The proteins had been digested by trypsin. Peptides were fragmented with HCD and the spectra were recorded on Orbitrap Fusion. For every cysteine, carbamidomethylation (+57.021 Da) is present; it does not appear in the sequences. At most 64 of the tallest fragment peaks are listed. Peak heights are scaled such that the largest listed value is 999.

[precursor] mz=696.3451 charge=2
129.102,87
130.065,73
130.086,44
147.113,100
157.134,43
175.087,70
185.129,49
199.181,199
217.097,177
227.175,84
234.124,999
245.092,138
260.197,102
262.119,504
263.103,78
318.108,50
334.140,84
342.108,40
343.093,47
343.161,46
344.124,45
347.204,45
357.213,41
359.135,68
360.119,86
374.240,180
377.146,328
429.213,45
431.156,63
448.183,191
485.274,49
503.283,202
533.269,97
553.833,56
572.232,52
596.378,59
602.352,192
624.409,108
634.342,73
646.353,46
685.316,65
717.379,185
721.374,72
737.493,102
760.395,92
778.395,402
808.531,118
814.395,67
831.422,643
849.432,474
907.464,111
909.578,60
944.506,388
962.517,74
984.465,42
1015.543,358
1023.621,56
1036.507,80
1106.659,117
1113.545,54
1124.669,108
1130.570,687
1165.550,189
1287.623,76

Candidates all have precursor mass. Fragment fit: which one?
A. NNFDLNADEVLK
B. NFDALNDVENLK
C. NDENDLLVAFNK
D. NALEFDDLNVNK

B. b and y ion matches: 2 for A, 13 for B, 2 for C and 1 for D.

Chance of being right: 0.99
Fragment ions: 234.12 a2; 1130.57 y10; 831.42 y7; 262.12 b2; 944.51 y8; 1015.54 y9; 377.15 b3; 503.28 y4; 602.35 y5; 448.18 b4; 717.38 y6; 374.24 y3; 245.09 b2-NH3; 260.20 y2; 147.11 y1; 129.10 y1-H2O; 360.12 b3-NH3; 334.14 internal FDA; 263.10 internal FD; 359.14 b3-H2O; 814.40 y7-NH3; 431.16 b4-NH3; 1113.55 y10-NH3; 485.27 y4-H2O; 185.13 internal AL; 343.16 internal LND; 130.09 y1-NH3; 157.13 internal AL-CO; 357.21 y3-NH3